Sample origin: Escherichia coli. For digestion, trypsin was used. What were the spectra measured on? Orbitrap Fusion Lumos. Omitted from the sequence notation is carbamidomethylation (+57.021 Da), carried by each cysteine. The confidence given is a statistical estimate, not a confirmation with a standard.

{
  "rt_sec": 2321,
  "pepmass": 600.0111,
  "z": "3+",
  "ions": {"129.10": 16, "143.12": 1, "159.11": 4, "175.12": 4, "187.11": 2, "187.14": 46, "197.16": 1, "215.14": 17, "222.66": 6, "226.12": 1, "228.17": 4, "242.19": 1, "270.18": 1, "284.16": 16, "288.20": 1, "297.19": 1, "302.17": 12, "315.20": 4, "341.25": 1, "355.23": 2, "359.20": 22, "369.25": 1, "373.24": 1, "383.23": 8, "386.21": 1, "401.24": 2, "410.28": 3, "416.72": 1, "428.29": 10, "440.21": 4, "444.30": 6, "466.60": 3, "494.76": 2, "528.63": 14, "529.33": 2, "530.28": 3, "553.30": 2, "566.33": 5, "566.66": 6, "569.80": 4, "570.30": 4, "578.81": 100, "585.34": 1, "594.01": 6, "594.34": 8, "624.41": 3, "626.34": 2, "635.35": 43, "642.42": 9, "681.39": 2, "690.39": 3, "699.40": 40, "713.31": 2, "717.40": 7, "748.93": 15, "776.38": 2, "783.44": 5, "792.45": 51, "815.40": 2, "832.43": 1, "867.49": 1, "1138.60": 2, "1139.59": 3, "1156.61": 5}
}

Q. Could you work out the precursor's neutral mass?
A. The neutral mass is 1797.011 Da, from (m/z − 1.00728) × 3.

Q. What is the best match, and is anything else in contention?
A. TLSVKIPAGVDTGDRIR (0.99)

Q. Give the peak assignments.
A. 159.11 int. SV-CO; 175.12 y1; 187.11 int. SV; 187.14 a2; 215.14 b2; 222.66 y3++; 226.12 int. PAG; 228.17 int. VK; 242.19 int. KI; 284.16 b3-H2O; 288.20 y2; 297.19 int. SVK-H2O; 302.17 b3; 315.20 int. SVK; 341.25 int. VKI; 359.20 y6++; 373.24 a4; 383.23 b4-H2O; 401.24 b4; 410.28 int. KIPA; 416.72 y7++; 428.29 int. LSVK; 440.21 int. PAGVD; 444.30 y3; 494.76 y9++; 528.63 y15+++; 529.33 b5; 530.28 y10++; 566.33 y16+++; 566.66 y16+++ 13C; 569.80 y11-H2O++; 570.30 y11-NH3++; 578.81 y11++; 594.01 prec-H2O+++; 594.34 prec-H2O+++ 13C; 624.41 b6-H2O; 626.34 y12-H2O++; 635.35 y12++; 642.42 b6; 690.39 y13-H2O++; 699.40 y13++; 717.40 y6; 748.93 y14++; 783.44 y15-H2O++; 792.45 y15++; 815.40 y7-NH3; 832.43 y7; 1138.60 y11-H2O; 1139.59 y11-NH3; 1156.61 y11